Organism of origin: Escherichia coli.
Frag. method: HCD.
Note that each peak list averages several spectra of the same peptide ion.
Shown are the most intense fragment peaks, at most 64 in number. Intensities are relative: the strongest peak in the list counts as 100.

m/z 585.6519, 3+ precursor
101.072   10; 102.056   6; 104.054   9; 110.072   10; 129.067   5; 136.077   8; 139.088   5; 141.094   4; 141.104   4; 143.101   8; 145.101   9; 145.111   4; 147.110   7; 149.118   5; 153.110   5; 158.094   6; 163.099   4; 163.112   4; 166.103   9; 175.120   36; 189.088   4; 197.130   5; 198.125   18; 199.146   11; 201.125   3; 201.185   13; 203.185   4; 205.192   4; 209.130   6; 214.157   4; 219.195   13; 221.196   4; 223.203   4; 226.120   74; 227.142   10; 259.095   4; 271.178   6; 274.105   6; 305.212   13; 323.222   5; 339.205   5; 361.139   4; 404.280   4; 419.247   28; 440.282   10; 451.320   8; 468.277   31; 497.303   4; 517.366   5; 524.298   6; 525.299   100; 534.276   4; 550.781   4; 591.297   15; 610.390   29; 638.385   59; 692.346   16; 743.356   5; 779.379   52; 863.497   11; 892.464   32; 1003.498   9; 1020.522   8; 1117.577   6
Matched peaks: [(101.072, "imm(Q)"), (104.054, "imm(M)"), (136.077, "imm(Y)"), (158.094, "y1-NH3"), (175.120, "y1"), (189.088, "internal ST"), (198.125, "internal PQ-CO"), (201.125, "internal IS"), (226.120, "internal PQ"), (271.178, "y2-NH3"), (274.105, "internal TGD"), (305.212, "whole tag"), (339.205, "internal IPQ"), (361.139, "internal STGD"), (419.247, "y3"), (440.282, "a1"), (468.277, "b1"), (497.303, "a2"), (525.299, "b2"), (534.276, "y4"), (550.781, "y10-NH3^2"), (591.297, "y5"), (610.390, "a3"), (638.385, "b3"), (692.346, "y6"), (779.379, "y7"), (863.497, "b5"), (892.464, "y8"), (1003.498, "y9-NH3"), (1020.522, "y9"), (1117.577, "y10")]
Candidates, best first:
#1 [iTRAQ8plex]-YGIPQISTGDMLR	high
Modified residues: an iTRAQ 8-plex tag on the N-terminus
Theoretical neutral mass: 1753.9340 Da
Intensity explained: 75%
Backbone bonds with an ion: 11 of 12
Protein's organism: Escherichia coli
Order taken from the database: M11-L12